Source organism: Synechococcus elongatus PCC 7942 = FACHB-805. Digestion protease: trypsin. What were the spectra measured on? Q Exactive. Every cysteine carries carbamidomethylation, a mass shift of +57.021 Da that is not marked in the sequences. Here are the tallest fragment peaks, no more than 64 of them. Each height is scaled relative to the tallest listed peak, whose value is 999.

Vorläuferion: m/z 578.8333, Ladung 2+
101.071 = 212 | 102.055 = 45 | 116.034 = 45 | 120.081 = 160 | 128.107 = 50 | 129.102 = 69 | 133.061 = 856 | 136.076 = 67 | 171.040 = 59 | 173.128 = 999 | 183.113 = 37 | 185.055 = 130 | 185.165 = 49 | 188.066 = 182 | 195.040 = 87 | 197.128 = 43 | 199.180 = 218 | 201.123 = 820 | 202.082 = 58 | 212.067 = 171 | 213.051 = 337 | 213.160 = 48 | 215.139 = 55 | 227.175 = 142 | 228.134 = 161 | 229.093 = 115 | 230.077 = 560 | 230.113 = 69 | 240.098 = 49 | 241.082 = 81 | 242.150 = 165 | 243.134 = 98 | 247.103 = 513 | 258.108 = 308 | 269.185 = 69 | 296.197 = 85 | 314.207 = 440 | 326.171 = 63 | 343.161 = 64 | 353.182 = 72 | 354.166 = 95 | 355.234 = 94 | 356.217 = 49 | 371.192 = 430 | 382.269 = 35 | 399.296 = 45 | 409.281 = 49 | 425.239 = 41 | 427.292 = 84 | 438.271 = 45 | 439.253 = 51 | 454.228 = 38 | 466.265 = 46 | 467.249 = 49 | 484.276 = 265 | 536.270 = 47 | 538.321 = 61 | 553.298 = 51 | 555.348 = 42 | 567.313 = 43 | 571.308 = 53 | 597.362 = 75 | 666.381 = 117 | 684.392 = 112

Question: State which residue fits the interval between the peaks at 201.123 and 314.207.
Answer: Observed difference: 113.084. Matching residue: leucine or isoleucine (L/I). Residue mass: 113.084.

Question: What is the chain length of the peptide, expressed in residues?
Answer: It has 10 residues.

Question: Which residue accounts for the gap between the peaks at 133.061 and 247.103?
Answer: Difference 114.042, in line with asparagine (N) (residue mass 114.043).

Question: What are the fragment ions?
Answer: a2+ at 173.128; y1+ at 133.061; b2+ at 201.123; y2-NH3+ at 230.077; y2+ at 247.103; b3+ at 314.207; int(IQE) at 371.192; int(QE) at 258.108; int(LIQE) at 484.276; int(LI-CO) at 199.180; imm(Q) at 101.071; int(IQ) at 242.150; int(IN) at 228.134; int(LI) at 227.175; b6-H2O+ at 666.381; y2-H2O+ at 229.093; b6+ at 684.392; int(EL) at 243.134; int(LIQ) at 355.234; b3-H2O+ at 296.197; b4+ at 427.292; int(IQE-H2O) at 353.182; int(QE-CO) at 230.113; y3-NH3+ at 343.161; b5-NH3+ at 538.321; int(EL-CO) at 215.139; int(QE-H2O) at 240.098; int(VL-CO) at 185.165; b4-H2O+ at 409.281; int(ELI) at 356.217; int(VL) at 213.160; imm(E) at 102.055; y1-NH3+ at 116.034; a4+ at 399.296; b5+ at 555.348; b2-H2O+ at 183.113

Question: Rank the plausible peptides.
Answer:
1) TVLIQELINN - 0.99